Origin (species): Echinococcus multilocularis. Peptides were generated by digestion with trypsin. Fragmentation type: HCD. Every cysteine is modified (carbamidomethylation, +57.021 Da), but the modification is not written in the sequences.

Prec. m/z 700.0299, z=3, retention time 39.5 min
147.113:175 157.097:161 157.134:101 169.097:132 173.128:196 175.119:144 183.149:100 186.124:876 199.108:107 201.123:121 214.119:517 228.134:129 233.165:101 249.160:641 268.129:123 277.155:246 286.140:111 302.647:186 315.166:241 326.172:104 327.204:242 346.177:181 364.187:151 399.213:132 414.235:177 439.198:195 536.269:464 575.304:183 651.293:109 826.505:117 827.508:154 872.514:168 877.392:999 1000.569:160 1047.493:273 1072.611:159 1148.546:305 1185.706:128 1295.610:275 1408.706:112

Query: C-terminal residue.
Arginine, written R.

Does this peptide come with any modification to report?
No modifications to list.

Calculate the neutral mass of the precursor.
2097.068 Da, from (m/z − 1.00728) × 3.

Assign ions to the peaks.
y7 (877.392); int(NV-CO) (186.124); a2 (249.160); int(NV) (214.119); y4 (536.269); y10 (1148.546); y11 (1295.610); y9 (1047.493); b2 (277.155); int(LNV) (327.204); int(SLN) (315.166); int(SL-CO) (173.128); y7 2+ (439.198); b3-H2O (346.177); int(SLNV) (414.235); b3 (364.187); y1 (175.119); y3 (399.213); int(LN) (228.134); int(SL) (201.123); y12 (1408.706); y5 (651.293)

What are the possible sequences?
LYSLNVLFTGLPEDHHSR - 0.99

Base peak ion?
What appears at m/z 877.392 is y7, namely the last 7 residues (PEDHHSR), charge 1+.

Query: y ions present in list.
y1, y3, y4, y5, y7, y9, y10, y11 and y12.

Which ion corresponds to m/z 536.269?
m/z 536.269 is y4: the last 4 residues (HHSR), charge 1+.

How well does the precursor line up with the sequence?
Against the calculated m/z of 700.0287, the error is +1.7 ppm.